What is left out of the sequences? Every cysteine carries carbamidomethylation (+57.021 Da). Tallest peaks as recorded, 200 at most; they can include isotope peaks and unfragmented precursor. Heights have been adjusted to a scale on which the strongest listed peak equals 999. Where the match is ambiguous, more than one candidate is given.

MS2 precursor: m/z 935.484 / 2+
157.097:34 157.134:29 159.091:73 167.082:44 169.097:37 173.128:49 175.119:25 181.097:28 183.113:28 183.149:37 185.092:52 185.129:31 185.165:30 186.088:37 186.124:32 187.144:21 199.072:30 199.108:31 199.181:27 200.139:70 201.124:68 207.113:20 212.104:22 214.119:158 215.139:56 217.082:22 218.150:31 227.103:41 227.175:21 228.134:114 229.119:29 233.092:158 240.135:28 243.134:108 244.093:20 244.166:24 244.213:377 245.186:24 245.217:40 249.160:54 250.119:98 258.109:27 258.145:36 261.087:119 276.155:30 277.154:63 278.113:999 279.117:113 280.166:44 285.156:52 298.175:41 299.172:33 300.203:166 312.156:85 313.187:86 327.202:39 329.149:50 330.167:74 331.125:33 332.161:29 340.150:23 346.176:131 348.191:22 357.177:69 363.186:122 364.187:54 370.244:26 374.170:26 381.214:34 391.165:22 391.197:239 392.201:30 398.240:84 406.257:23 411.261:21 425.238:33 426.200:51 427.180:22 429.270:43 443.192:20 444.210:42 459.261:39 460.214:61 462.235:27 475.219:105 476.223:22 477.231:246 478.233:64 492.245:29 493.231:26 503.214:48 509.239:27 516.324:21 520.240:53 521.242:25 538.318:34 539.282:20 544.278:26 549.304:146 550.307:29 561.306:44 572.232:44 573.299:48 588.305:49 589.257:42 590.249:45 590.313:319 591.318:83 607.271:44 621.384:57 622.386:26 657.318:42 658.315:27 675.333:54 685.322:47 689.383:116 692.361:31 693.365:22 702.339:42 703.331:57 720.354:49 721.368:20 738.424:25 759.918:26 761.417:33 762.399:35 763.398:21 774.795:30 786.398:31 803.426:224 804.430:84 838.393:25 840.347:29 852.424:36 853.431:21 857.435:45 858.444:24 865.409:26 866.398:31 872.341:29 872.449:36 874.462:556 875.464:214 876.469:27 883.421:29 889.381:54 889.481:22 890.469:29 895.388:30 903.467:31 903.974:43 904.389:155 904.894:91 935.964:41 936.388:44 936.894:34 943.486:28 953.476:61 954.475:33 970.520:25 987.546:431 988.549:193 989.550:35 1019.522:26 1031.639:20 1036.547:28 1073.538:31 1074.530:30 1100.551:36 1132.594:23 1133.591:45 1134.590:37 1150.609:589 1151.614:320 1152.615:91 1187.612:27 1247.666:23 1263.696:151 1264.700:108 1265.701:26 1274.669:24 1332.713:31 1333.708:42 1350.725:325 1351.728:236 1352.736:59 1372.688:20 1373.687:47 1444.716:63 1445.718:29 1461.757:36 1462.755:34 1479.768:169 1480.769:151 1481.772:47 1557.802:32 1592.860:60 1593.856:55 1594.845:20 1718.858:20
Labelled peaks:
mz,ion
276.155,y2
363.186,y3
477.231,y4
590.313,y5
689.383,y6
803.426,y7
874.462,y8
987.546,y9
1150.609,y10
1263.696,y11
1350.725,y12
1479.768,y13
1592.860,y14
278.113,b2
391.197,b3
520.240,b4
607.271,b5
720.354,b6
883.421,b7
258.145,y2-H2O
786.398,y7-NH3
857.435,y8-NH3
970.520,y9-NH3
1132.594,y10-H2O
1133.591,y10-NH3
1332.713,y12-H2O
1333.708,y12-NH3
1461.757,y13-H2O
261.087,b2-NH3
374.170,b3-NH3
503.214,b4-NH3
589.257,b5-H2O
590.249,b5-NH3
702.339,b6-H2O
703.331,b6-NH3
865.409,b7-H2O
866.398,b7-NH3
250.119,a2
492.245,a4
692.361,a6
157.134,IA-CO internal
173.128,SL-CO internal
183.113,SL-H2O internal
185.129,IA internal
186.088,AN internal
186.124,NV-CO internal
199.072,ES-H2O internal
200.139,NL-CO internal
201.124,SL internal
214.119,NV internal
215.139,LE-CO internal
217.082,ES internal
228.134,NL internal
243.134,LE internal
249.160,LY-CO internal
277.154,LY internal
285.156,ANV internal
299.172,IAN internal
312.156,LES-H2O internal
327.202,NVL internal
330.167,LES internal
331.125,NSE internal
346.176,SLY-H2O internal
348.191,YIA internal
357.177,NLE internal
364.187,SLY internal
398.240,IANV internal
444.210,NLES internal
462.235,YIAN internal
493.231,ESLY internal
279.117,b2 isotope
392.201,b3 isotope
478.233,y4 isotope
521.242,b4 isotope
591.318,y5 isotope
693.365,a6 isotope
804.430,y7 isotope
858.444,y8-NH3 isotope
875.464,y8 isotope
876.469,y8 2nd isotope
988.549,y9 isotope
989.550,y9 2nd isotope
1134.590,y10-NH3 isotope
1151.614,y10 isotope
1152.615,y10 2nd isotope
1264.700,y11 isotope
1265.701,y11 2nd isotope
1351.728,y12 isotope
1352.736,y12 2nd isotope
1462.755,y13-H2O isotope
1480.769,y13 isotope
1481.772,y13 2nd isotope
1593.856,y14 isotope
Assignment: YNLESLYIANVLNSEK 0.99
PTMs: none | Formula: C84H132N20O28 | Calculated monoisotopic mass: 1868.9520 Da | Explained intensity: 68% | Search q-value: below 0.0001 | Taxon: Entamoeba histolytica | Order taken from the database: Y1-N2, E15-K16

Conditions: The sample material stems from Entamoeba histolytica HM-1:IMSS. The study asks which proteins bind the Rho small GTPase EhRacM, a negative regulator of macropinocytosis in Entamoeba histolytica. HA-tagged EhRacM and an empty HA vector (mock) were expressed in trophozoites, crosslinked, and immunoprecipitated with anti-HA. Three independent co-IP pairs were analysed by shotgun proteomics. Sample conditions: strain: HM-1:IMSS; material: trophozoites; genotype: empty vector (pEhEx-HA mock); treatment: DSP crosslinking; medium: BIS medium; extract: anti-HA co-immunoprecipitation eluate. The proteins had been digested by trypsin. Which instrument? Orbitrap Fusion Lumos.